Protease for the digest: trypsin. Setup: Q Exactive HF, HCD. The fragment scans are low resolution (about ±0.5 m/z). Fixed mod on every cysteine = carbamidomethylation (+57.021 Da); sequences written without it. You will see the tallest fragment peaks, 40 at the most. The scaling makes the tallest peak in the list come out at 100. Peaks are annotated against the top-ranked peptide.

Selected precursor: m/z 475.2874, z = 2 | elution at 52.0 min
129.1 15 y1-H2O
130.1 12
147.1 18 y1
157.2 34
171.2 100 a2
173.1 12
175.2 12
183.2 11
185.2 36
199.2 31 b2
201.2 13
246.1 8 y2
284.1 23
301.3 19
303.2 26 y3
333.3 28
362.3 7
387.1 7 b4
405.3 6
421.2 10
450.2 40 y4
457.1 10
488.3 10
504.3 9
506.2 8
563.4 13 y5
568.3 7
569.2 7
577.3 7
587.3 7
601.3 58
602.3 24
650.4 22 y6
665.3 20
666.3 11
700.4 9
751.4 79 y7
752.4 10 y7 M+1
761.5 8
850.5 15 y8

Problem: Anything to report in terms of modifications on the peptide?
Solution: Nope.

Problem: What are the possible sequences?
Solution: {"VVTSIFGVK": 0.99}

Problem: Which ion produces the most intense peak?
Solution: It is a2 at m/z 171.2: the first 2 residues (VV), charge 1+, minus CO.

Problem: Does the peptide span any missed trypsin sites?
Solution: None were missed.